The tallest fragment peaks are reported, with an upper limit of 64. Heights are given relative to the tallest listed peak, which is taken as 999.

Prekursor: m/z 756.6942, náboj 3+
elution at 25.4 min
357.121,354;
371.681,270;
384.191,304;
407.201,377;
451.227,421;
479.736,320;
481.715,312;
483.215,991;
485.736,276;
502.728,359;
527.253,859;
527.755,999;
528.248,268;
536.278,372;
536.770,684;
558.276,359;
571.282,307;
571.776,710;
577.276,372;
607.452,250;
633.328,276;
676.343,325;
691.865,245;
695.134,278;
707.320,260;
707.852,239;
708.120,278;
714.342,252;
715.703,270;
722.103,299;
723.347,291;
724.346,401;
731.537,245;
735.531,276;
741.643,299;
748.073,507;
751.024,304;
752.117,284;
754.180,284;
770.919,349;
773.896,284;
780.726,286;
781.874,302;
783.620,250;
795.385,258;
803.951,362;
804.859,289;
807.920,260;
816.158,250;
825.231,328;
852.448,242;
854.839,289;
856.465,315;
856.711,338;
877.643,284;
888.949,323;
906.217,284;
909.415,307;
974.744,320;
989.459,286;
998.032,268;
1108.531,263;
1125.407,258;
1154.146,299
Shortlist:
1) TAAANAASTAATSAAQNAFKGNQM | probable
Modifications: none
Elemental formula: C92H150N30O35S
Calculated monoisotopic mass: 2267.0601 Da
Mass error: +0.3 ppm
Intensity explained: 16%
Bonds covered: 6 of 23
Protein: Secretory carrier-associated membrane protein 1 (Scamp1, Q8K021)
Protein positions: 315-338
Species: Mus musculus
Peak assignments: 483.22: b6-NH3; 571.28: b7; 577.28: y5; 707.32: y6-NH3; 724.35: y6; 751.02: precursor-NH3+++; 795.39: y7; 909.42: y8; 1108.53: y10

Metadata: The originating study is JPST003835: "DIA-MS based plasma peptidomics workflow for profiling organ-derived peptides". Species of origin: Mus musculus. The spectra come from peptides that were not subjected to protease digestion. Which instrument? timsTOF HT.